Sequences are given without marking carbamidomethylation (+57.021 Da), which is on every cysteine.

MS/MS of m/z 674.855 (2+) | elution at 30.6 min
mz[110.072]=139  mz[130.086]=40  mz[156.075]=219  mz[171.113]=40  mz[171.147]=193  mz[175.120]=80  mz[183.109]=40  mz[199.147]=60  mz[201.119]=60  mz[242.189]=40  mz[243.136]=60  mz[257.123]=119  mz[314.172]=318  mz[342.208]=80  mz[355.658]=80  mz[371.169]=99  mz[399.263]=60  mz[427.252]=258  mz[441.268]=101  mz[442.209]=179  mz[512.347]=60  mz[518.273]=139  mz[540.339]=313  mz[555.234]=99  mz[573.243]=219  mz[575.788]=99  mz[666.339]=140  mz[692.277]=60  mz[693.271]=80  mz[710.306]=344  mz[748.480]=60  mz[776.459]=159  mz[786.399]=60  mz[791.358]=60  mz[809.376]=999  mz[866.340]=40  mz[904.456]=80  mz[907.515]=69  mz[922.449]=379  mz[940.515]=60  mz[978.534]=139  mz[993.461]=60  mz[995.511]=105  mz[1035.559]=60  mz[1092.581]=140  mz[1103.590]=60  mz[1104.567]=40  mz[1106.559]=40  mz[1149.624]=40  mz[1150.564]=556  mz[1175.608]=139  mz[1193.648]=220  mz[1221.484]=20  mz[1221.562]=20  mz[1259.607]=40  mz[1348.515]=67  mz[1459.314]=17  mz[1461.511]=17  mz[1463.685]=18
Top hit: VVDLIVHMANTH 99%
Modified residues: none
Formula: C59H97N17O17S
Calculated mass: 1347.6969 Da
Intensity explained: 83%
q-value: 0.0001
Protein: Glyceraldehyde-3-phosphate dehydrogenase (CEY00_Acc22057, A0A2R6PSE5)
Location: 326-337
Organism: Actinidia chinensis
Observed mass: 1347.695 Da
Stretches of unproven order: none
Assigned peaks: 156.08 y(1); 257.12 y(2); 371.17 y(3); 442.21 y(4); 573.24 y(5); 710.31 y(6); 355.66 y(6)^2; 809.38 y(7); 922.45 y(8); 1035.56 y(9); 518.27 y(9)^2; 1150.56 y(10); 575.79 y(10)^2; 199.15 b(2); 314.17 b(3); 427.25 b(4); 540.34 b(5); 776.46 b(7); 907.52 b(8); 978.53 b(9); 1092.58 b(10); 1193.65 b(11); 555.23 y(5)-H2O; 693.27 y(6)-NH3; 791.36 y(7)-H2O; 904.46 y(8)-H2O; 1175.61 b(11)-H2O; 171.15 a(2); 399.26 a(4); 512.35 a(5); 666.34 precursor-NH3^2; 441.27 internal VDLI; 110.07 H immonium

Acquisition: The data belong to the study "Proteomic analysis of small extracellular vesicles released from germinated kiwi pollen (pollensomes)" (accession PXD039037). Taxon: Actinidia chinensis. EVs pelleted by ultracentrifugation (100000 g) from germination medium, lysed in RIPA, S-trap trypsin digestion, RP-HPLC (C18 microflow) on TripleTOF 6600+, data-dependent acquisition (Top 30). Sample conditions: material: extracellular vesicles from pollen; treatment: germinated pollen; medium: germination medium (10% sucrose, boric acid, calcium nitrate). Protease used: trypsin. The instrument in this experiment was TripleTOF 6600.